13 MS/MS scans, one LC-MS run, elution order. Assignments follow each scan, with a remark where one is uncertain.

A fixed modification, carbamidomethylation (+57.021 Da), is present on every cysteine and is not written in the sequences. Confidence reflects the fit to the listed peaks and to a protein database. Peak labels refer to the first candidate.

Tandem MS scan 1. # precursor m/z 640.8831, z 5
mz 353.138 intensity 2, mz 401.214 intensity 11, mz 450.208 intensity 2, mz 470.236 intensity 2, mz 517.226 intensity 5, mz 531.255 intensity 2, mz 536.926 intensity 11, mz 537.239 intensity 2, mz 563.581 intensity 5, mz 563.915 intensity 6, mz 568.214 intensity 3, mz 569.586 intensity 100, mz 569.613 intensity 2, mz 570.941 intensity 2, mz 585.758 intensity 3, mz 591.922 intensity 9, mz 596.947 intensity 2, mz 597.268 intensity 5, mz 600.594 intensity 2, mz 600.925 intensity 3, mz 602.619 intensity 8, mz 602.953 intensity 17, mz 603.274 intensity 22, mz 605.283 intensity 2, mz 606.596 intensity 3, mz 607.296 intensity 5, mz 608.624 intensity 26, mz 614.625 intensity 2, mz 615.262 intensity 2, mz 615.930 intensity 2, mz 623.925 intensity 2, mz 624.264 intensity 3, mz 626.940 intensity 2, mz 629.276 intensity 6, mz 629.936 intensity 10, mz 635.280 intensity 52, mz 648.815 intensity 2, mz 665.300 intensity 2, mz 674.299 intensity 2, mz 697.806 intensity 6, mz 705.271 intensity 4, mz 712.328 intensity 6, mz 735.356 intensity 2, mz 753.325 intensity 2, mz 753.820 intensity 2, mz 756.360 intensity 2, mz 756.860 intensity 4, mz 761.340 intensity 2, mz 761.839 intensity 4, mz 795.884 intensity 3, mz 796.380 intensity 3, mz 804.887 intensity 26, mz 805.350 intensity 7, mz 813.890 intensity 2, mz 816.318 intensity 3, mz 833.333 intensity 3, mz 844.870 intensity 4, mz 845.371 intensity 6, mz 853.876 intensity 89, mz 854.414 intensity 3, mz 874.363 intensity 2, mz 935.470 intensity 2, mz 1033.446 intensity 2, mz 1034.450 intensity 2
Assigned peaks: 854.414 y15++; 615.262 b6; 833.333 b8 +SM; 1033.446 b10 +LS; 1034.450 b10 13C
Top hit: TEASPESMLSPS[Phospho]HGSNPIEDPLEAETQHK as its M+2 isotope [very low]; alternatively TEASPESMLSPSHGSNPIEDPLEAET[Phospho]QHK as its M+2 isotope [very low]; alternatively TEASPESMLS[Phospho]PSHGSNPIEDPLEAETQHK as its M+2 isotope [very low]
The fragments leave the site open.
Precursor neutral mass: 3199.379 Da (M+2 peak)

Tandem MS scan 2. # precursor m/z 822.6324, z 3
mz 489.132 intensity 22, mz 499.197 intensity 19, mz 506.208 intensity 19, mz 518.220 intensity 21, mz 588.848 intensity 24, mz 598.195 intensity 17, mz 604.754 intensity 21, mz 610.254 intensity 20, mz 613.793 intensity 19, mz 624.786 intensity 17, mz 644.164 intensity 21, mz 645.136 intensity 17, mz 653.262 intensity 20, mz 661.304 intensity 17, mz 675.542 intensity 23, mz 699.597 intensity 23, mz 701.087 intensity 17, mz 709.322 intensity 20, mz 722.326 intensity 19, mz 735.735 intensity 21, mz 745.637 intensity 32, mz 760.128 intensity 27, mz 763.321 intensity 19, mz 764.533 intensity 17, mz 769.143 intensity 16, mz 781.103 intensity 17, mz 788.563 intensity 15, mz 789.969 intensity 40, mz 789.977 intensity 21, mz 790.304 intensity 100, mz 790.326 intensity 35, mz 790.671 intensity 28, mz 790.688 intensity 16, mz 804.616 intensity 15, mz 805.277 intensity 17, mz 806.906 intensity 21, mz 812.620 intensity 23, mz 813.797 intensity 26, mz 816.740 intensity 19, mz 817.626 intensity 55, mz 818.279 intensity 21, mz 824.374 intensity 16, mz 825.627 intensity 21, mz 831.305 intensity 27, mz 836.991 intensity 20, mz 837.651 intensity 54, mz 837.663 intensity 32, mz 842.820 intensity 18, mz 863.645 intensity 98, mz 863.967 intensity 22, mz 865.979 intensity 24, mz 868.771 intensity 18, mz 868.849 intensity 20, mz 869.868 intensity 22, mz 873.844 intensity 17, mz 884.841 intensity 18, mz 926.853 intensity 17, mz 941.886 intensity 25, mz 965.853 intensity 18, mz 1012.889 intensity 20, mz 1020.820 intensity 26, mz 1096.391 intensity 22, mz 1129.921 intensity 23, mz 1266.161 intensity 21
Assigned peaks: no assignments
Top hit: no reliable match
Precursor neutral mass: 2464.875 Da

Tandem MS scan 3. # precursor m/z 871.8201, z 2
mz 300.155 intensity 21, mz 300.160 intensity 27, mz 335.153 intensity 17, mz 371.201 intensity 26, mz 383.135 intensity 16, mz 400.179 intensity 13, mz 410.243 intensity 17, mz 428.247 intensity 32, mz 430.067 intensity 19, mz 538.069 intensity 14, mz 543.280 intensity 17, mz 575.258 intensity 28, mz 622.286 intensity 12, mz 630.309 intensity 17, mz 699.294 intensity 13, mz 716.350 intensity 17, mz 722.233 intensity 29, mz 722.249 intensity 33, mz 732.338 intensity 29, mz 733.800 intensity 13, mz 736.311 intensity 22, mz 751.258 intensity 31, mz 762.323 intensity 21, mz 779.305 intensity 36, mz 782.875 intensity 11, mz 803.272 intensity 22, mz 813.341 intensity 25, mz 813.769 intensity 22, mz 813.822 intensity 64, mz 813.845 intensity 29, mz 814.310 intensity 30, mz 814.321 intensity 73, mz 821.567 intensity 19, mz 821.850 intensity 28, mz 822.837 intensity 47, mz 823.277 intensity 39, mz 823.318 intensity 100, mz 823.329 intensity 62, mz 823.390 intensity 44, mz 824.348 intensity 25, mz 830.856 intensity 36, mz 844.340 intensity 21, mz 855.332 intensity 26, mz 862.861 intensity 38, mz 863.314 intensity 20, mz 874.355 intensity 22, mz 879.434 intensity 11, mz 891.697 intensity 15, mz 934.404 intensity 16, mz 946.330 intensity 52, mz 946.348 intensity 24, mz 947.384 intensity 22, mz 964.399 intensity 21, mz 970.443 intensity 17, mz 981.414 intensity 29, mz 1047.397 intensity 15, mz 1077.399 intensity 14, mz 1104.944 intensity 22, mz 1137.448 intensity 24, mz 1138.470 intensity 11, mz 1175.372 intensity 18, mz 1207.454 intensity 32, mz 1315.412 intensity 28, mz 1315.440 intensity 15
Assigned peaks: 946.330 y8; 1315.412 y11 +DSS[Phospho]; 722.249 y12++ +K; 300.155 b3 +GEI; 428.247 b4 +K; 543.280 b5 +D; 630.309 b6 +S; 410.243 b4-H2O; 779.305 b7-H2O; 970.443 b10-H3PO4; 1137.448 b11-H3PO4; 1315.440 b12-NH3; 822.837 precursor-H3PO4++; 863.314 precursor-NH3++
Top hit: GEIKDSS[Phospho]PSSS[Phospho]PS[Phospho]PK [very low]
Precursor neutral mass: 1741.626 Da

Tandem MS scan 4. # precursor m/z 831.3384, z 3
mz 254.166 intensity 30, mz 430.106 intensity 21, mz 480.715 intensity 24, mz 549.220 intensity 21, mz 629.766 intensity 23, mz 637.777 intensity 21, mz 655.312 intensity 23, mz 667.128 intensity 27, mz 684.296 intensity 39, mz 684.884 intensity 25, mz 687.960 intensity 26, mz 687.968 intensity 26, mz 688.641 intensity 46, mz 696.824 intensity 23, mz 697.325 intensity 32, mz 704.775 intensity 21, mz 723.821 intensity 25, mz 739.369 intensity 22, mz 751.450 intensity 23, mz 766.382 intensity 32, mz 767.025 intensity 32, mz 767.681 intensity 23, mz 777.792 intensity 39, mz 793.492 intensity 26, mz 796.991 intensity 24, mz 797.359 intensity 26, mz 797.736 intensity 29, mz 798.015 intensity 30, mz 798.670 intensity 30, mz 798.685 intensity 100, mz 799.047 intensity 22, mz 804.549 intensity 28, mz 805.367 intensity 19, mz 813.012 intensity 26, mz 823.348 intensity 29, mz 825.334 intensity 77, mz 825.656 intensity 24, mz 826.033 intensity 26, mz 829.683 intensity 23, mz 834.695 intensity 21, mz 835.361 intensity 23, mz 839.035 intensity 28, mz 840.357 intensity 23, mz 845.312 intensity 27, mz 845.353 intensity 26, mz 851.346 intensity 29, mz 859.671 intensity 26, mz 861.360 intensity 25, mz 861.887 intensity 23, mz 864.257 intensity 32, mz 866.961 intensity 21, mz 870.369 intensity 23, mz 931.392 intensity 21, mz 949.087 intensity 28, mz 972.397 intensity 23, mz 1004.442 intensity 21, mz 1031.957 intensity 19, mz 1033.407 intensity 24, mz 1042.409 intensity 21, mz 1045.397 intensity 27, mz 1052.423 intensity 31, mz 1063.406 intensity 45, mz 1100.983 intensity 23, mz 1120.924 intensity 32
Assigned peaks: no assignments
Top hit: none found
Precursor neutral mass: 2490.993 Da

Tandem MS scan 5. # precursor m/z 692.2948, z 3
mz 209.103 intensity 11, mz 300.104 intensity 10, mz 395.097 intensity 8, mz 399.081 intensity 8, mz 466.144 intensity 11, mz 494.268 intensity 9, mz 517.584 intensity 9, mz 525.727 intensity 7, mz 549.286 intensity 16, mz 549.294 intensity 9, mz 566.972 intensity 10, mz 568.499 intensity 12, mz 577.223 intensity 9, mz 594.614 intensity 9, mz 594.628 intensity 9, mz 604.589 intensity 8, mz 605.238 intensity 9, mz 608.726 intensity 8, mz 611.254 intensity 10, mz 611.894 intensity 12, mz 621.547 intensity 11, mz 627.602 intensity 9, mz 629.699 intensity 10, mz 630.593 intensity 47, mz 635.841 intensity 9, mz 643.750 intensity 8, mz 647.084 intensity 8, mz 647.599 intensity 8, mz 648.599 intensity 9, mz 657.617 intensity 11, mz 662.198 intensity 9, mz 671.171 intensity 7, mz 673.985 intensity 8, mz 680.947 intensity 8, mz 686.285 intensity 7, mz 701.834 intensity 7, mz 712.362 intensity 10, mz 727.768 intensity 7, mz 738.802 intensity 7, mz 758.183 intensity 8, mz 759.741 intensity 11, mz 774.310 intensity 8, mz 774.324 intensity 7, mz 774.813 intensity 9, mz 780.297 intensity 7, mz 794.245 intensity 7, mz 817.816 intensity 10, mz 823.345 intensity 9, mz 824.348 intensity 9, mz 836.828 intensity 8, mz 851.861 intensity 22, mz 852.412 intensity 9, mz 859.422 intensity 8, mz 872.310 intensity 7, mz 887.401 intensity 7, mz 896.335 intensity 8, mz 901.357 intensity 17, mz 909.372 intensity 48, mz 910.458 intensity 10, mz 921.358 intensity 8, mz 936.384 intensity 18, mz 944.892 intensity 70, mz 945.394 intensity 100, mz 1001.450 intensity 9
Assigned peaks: 549.286 y5; 712.362 y6 +Y; 859.422 y7 +F; 701.834 y12++; 823.345 y13++ +Y[Phospho]; 851.861 y14++ +G; 909.372 y15++ +D; 944.892 y16++ +A; 936.384 y16-NH3++; 686.285 precursor-H2O+++; 945.394 y16++ 13C
Top hit: SVADGY[Phospho]SENNVFYGHHAK [fairly high]
Modifications: phosphorylation on Y6
Protein match: WD repeat-containing protein 1 (WDR1, O75083)
Location: 517-534
Precursor neutral mass: 2073.863 Da

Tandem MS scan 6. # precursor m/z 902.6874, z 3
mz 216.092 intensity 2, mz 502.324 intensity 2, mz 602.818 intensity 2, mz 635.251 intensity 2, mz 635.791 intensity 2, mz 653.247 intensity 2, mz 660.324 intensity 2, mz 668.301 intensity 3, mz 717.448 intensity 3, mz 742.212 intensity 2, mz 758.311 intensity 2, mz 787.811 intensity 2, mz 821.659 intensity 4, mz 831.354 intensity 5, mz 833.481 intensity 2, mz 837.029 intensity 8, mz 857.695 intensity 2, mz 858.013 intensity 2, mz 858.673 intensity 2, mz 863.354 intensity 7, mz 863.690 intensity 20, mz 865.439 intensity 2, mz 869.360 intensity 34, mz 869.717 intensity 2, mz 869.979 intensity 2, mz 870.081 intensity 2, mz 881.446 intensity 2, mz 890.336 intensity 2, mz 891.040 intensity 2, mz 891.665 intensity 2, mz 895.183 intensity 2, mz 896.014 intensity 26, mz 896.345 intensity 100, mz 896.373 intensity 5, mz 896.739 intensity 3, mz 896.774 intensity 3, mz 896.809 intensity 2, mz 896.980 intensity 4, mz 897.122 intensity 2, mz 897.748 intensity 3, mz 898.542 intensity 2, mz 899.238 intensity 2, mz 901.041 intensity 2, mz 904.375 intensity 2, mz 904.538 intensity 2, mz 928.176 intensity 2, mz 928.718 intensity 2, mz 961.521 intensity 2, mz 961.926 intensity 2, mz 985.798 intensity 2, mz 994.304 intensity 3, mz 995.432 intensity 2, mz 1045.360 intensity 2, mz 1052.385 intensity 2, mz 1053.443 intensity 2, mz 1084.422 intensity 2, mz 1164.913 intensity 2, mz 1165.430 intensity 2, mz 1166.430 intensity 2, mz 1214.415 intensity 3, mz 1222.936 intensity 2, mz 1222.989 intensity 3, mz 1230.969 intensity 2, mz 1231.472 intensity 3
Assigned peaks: 863.354 b15-H2O++; 896.345 precursor-H2O+++
Top hit: DHDHLDNHRESENSGDSGY[Phospho]PSEK as its M+1 isotope [very low]; alternatively DHDHLDNHRESENS[Phospho]GDSGYPSEK as its M+1 isotope [very low]; alternatively DHDHLDNHRES[Phospho]ENSGDSGYPSEK as its M+1 isotope [very low]; alternatively DHDHLDNHRESENSGDSGYPS[Phospho]EK as its M+1 isotope [very low]
The fragments leave the site open.
Precursor neutral mass: 2705.040 Da (M+1 peak)

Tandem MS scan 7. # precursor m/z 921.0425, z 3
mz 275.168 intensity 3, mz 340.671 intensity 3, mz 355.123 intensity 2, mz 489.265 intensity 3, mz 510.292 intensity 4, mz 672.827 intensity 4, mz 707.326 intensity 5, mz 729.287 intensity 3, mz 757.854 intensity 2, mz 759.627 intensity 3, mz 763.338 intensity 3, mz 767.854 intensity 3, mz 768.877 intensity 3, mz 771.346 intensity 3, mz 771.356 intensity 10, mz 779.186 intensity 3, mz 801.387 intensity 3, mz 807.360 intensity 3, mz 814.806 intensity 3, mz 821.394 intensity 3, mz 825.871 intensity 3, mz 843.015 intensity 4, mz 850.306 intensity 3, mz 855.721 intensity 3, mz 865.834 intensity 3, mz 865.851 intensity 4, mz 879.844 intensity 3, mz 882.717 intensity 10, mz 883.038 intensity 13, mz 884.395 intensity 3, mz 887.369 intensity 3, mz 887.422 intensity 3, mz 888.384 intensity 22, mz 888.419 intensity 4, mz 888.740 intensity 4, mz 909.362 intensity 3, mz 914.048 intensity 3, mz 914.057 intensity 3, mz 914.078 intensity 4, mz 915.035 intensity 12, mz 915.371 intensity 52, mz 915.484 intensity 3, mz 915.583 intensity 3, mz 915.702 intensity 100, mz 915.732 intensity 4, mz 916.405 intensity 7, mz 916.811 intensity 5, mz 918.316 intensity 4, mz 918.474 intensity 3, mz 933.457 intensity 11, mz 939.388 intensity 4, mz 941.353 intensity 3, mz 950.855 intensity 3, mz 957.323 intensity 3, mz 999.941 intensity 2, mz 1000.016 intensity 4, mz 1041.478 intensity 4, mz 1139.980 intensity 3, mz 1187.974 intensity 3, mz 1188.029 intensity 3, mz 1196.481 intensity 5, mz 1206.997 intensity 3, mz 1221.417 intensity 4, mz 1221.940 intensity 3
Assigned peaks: no assignments
Top hit: not identified
Precursor neutral mass: 2760.106 Da

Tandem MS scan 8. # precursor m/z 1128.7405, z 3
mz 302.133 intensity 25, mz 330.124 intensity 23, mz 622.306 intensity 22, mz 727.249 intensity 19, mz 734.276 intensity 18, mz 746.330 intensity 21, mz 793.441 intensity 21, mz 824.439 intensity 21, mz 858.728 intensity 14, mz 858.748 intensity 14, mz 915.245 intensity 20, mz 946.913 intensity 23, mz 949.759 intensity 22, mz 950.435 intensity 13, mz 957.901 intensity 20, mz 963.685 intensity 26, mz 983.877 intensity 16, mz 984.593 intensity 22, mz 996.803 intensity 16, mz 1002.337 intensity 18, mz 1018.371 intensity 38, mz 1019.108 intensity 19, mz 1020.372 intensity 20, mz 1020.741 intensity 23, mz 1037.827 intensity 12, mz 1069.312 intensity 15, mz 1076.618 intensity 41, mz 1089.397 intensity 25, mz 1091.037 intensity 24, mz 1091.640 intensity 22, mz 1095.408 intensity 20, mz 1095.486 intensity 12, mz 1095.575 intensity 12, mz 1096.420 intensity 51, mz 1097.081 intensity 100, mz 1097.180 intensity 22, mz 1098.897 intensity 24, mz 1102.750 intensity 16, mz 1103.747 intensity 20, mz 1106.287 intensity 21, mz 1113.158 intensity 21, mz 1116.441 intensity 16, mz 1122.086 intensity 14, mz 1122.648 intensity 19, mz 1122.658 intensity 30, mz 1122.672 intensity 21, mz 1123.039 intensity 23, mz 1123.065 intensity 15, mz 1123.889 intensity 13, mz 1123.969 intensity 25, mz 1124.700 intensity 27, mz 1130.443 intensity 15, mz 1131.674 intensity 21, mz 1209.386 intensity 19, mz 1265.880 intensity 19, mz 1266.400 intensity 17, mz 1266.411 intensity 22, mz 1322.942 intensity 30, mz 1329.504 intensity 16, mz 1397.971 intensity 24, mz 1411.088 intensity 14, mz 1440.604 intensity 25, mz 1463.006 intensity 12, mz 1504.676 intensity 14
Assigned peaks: no assignments
Top hit: unassigned
Precursor neutral mass: 3383.200 Da

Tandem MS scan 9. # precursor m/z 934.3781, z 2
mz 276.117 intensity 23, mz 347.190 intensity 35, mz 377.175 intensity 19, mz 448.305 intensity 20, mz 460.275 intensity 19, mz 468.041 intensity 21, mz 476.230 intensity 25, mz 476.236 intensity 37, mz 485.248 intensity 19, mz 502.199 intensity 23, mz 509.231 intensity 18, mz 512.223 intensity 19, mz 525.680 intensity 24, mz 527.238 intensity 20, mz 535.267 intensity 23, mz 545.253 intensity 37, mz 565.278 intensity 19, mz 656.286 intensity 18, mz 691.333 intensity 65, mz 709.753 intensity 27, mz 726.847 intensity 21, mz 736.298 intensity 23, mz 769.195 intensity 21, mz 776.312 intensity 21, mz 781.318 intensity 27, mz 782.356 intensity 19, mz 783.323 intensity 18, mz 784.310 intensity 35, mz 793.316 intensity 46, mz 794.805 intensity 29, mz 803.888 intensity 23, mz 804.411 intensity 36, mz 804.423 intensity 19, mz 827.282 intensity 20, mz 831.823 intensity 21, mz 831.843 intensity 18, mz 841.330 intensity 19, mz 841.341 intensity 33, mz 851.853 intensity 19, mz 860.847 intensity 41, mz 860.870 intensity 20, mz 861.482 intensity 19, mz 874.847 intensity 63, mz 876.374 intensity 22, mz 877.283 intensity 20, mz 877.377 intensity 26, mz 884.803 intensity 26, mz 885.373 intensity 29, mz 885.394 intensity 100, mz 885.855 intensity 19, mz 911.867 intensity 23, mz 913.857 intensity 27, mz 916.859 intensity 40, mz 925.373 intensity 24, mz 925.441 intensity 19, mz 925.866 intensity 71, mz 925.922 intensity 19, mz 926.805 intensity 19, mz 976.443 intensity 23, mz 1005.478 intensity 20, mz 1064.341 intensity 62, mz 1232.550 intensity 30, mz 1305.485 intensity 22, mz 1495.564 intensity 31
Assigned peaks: no assignments
Top hit: no peptide assigned
Precursor neutral mass: 1866.742 Da

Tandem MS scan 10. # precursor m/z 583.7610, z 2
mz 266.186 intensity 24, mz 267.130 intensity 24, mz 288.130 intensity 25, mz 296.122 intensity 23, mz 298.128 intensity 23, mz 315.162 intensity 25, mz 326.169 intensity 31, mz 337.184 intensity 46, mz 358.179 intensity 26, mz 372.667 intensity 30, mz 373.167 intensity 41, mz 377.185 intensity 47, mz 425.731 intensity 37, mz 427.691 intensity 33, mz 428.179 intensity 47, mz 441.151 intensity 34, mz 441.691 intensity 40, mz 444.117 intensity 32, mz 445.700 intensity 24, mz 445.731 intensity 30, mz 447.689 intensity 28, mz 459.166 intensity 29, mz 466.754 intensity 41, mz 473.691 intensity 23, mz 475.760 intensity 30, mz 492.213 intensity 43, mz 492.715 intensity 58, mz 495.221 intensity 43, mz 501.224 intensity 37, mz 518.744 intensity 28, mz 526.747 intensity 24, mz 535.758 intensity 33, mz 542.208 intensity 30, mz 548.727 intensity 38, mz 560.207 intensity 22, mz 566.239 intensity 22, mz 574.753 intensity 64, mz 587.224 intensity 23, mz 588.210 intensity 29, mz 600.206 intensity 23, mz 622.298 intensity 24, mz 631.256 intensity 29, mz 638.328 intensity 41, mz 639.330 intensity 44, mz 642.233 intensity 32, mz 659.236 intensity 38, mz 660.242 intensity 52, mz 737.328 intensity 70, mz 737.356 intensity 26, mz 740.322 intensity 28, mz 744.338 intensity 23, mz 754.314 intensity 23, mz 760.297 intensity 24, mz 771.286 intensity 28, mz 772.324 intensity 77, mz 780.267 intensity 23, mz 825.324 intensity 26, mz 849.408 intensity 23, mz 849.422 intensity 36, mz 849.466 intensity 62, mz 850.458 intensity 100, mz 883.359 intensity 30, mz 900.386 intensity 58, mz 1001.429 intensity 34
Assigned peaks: 267.130 y2 +TF; 459.166 b3 +SKY[Phospho]; 588.210 b4 +E; 659.236 b5 +A; 772.324 b6 +L; 900.386 b7 +Q; 1001.429 b8 +T; 501.224 b8++; 377.185 y3-H2O; 441.151 b3-H2O; 754.314 b6-H2O; 883.359 b7-NH3; 441.691 b7-H2O++; 492.213 b8-H2O++; 492.715 b8-NH3++; 560.207 a4; 574.753 precursor-H2O++; 444.117 int. Y[Phospho]EA
Top hit: SKY[Phospho]EALQTF [high]
Modifications: phosphorylation on Y3
Precursor neutral mass: 1165.507 Da

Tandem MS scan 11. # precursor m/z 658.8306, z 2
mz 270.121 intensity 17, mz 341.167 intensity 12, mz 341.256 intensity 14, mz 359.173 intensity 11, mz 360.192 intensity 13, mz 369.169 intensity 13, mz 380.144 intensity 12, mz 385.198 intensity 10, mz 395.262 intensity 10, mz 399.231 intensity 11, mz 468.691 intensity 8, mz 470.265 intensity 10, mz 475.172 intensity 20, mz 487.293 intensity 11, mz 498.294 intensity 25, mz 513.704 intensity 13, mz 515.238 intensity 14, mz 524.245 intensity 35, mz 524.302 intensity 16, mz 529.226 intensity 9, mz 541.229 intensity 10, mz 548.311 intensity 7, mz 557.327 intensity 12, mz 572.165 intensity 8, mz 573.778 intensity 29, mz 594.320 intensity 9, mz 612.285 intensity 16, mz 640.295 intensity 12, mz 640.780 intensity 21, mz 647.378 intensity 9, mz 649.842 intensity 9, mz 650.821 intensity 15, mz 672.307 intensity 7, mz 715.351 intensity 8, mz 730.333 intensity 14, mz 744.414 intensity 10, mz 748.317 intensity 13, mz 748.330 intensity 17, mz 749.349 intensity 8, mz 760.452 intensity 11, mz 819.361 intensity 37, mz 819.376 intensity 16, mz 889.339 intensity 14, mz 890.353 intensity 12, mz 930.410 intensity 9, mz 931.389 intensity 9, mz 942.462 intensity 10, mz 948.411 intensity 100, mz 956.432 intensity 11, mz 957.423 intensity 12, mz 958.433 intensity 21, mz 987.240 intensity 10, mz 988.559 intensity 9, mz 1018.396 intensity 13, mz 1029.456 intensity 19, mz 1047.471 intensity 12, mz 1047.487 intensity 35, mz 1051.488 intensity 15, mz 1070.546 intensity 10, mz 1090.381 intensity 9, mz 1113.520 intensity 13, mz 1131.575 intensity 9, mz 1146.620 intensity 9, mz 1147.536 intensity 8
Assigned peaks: 748.330 y6; 819.361 y7 +A; 948.411 y8 +E; 1047.471 y9 +V; 524.245 y9++; 573.778 y10++ +V; 498.294 b5; 487.293 y5-H2O; 930.410 y8-H2O; 931.389 y8-NH3; 515.238 y9-H2O++; 1051.488 b10-H2O
Top hit: LGVVEAY[Phospho]SGLTK [high]
Modifications: phosphorylation on Y7
Protein match: ATP-dependent RNA helicase A (DHX9, Q08211)
Location: 253-264
Precursor neutral mass: 1315.647 Da

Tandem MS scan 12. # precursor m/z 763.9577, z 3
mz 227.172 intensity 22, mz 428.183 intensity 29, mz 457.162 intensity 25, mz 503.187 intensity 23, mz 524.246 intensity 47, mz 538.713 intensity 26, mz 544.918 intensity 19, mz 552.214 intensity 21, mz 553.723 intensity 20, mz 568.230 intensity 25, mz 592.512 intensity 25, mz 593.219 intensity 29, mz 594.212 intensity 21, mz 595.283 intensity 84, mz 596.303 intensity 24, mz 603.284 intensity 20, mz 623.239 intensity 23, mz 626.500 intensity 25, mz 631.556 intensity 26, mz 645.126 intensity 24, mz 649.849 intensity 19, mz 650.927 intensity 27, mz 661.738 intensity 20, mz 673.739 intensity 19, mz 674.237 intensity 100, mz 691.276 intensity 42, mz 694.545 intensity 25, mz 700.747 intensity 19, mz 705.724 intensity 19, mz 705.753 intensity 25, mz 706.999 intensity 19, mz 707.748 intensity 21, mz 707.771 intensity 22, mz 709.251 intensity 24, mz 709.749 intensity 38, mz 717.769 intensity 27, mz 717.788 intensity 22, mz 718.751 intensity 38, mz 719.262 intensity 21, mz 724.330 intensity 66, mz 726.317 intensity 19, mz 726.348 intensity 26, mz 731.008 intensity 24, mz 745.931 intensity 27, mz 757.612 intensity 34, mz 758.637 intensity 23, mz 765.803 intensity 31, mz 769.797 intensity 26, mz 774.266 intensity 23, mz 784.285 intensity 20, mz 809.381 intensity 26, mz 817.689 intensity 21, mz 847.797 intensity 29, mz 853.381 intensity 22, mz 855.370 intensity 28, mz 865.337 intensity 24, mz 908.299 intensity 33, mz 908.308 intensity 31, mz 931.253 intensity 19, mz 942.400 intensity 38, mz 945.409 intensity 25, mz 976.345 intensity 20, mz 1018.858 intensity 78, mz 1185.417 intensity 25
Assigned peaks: 945.409 b10; 707.748 y13-NH3++; 757.612 precursor-H2O+++
Top hit: VPGGICGCGSGESGCAVCGCCK as its M+1 isotope [low]
Precursor neutral mass: 2288.851 Da (M+1 peak)

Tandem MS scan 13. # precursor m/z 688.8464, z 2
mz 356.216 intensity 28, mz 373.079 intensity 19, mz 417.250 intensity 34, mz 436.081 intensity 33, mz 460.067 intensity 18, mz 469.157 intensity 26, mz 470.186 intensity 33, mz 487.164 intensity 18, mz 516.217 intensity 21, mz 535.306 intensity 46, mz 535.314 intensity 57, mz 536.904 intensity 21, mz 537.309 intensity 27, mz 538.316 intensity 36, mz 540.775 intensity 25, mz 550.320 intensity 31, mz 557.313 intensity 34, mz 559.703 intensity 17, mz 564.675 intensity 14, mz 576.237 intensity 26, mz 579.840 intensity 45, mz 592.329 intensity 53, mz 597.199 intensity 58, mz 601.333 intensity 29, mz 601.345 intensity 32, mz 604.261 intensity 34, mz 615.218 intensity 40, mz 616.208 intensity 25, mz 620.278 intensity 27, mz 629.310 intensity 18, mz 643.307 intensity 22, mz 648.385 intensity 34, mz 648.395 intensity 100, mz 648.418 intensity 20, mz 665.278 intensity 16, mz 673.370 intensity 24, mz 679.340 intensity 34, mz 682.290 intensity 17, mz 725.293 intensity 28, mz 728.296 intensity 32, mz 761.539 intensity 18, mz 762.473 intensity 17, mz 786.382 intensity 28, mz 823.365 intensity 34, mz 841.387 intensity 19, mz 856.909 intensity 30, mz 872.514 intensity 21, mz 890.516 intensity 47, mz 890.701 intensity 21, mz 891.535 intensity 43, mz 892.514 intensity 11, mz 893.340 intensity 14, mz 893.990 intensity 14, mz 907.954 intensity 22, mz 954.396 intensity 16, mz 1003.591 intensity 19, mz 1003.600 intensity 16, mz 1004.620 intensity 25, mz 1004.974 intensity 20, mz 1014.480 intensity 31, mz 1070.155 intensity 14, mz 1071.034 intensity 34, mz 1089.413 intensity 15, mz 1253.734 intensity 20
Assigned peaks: 535.306 y5; 648.395 y6 +I; 890.516 y8 +EI; 1003.600 y9 +I; 373.079 b2 +EY[Phospho]; 615.218 b4 +IE; 728.296 b5 +I; 841.387 b6 +I; 872.514 y8-H2O; 597.199 b4-H2O; 823.365 b6-H2O; 679.340 precursor-H2O++; 356.216 int. IEI
Top hit: EY[Phospho]IEIITSSIK as its M+1 isotope [high]
Modifications: phosphorylation on Y2
Protein match: Protein BRICK1 (BRK1, Q8WUW1)
Location: 20-30
Precursor neutral mass: 1375.678 Da (M+1 peak)

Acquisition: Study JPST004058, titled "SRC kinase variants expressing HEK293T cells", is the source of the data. Derived from Homo sapiens. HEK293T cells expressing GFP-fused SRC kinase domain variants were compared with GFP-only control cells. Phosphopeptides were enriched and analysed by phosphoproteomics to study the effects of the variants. Recorded for this sample: strain: HEK293T; material: cell lysate; extract: TiO2 phosphopeptide enrichment. The enzyme used for digestion was trypsin.